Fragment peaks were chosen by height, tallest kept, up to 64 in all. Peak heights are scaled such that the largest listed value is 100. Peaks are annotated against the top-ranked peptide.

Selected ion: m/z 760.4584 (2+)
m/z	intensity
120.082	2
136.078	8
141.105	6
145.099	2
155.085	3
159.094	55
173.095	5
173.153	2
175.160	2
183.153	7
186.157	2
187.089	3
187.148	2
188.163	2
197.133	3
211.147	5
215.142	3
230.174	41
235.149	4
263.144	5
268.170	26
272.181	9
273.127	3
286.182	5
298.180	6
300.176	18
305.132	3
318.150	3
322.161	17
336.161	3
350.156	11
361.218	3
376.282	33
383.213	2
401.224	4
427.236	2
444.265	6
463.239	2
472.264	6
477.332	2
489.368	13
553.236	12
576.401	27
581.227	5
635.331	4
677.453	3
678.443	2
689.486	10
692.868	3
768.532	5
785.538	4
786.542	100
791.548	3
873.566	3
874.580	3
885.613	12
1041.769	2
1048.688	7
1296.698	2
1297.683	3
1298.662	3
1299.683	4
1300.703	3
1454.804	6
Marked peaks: y1 +K(+229.16) (376.282), y2 +L (489.368), y3 +S (576.401), y4 +L (689.486), y5 +P (786.542), y6 +V (885.613), y7 +Y (1048.688), b2 +AT (173.095), b3 +L (286.182), b4 +W (472.264), b5 +Y (635.331), y5-H2O (768.532), b2-H2O (155.085), b3-H2O (268.170), a2 (145.099), a4 (444.265), internal PL-CO (183.153), internal TL-CO (187.148), internal VP (197.133), internal PL (211.147), internal TL (215.142), internal YV-CO (235.149), internal YV (263.144), internal LW-CO (272.181), internal PLS (298.180), internal LW (300.176), internal WY-CO (322.161), internal WY (350.156), internal TLW-H2O (383.213), internal TLW (401.224), internal LWY (463.239), imm Y (136.078), imm W (159.094), tag ion (230.174)
Top hit: ATLWYVPLSLK(+229.16) - secure
Modified residues: a TMT 6/10/11-plex tag on K11; Formula: C72[13C]4H119N14[15N]O17; Calculated monoisotopic mass: 1518.9013 Da; Precursor mass error: +0.6 ppm; Backbone bonds with an ion: 9 of 10; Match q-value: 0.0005; Source protein: Cytosolic acyl coenzyme A thioester hydrolase (Acot7, Q91V12); Residues: 159-169; Measured neutral mass: 1518.902 Da; Residues whose order the peaks leave open: A1-T2

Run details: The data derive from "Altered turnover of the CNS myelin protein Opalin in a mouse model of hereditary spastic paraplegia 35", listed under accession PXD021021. Derived from Mus musculus. Sample conditions: material: brain myelin; mixed conditions: wild type and FA2H knockout at 6, 13 and 17 months. The digest was prepared with trypsin. For these measurements the instrument was LTQ Orbitrap Velos. Charge deconvolution was applied to those fragments whose charge was readable.